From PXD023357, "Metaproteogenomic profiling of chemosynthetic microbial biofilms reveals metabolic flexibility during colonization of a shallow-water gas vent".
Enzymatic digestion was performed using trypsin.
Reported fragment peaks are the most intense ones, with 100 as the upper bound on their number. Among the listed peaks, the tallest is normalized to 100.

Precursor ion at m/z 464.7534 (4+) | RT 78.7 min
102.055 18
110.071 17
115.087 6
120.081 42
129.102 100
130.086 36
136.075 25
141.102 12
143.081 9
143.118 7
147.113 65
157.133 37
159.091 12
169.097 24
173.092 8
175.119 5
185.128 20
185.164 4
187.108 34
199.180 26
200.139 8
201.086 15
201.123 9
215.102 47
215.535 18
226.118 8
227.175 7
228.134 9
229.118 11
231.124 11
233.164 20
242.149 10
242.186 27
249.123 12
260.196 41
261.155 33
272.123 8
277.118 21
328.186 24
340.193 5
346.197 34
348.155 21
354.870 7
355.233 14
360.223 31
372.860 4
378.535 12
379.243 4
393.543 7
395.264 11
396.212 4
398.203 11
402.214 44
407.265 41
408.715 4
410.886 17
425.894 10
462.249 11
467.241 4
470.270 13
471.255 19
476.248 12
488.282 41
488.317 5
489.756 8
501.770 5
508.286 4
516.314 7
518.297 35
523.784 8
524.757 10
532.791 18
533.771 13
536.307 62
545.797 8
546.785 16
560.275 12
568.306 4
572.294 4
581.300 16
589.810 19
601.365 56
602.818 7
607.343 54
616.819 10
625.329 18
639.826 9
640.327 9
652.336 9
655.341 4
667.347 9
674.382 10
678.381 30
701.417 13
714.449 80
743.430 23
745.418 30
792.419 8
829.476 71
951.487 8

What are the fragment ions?
mz,ion
147.113,y1 +K
260.196,y2 +L
407.265,y3 +F
536.307,y4 +Q[Deamidated]
607.343,y5 +A
678.381,y6 +A
792.419,y7 +N
242.186,b2 +LK
379.243,b3 +H
508.286,b4 +E
951.487,b8
476.248,b8^2
532.791,b9^2 +L
589.810,b10^2 +N
393.543,b10^3
625.329,b11^2 +A
129.102,y1-H2O
130.086,y1-NH3
518.297,y4-H2O
467.241,b8-H2O^2
523.784,b9-H2O^2
581.300,b10-NH3^2
616.819,b11-NH3^2
652.336,b12-NH3^2
272.123,internal-AAQ[Deamidated]
348.155,internal-AQ[Deamidated]F
102.055,E immonium
110.071,H immonium
120.081,F immonium

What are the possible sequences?
LKHEGKEELNAAQ[Deamidated]FLK 99%

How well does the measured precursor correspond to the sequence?
Computed m/z 464.7533, giving +0.3 ppm error.

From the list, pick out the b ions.
b2, b3, b4, b8, b9, b10 and b11.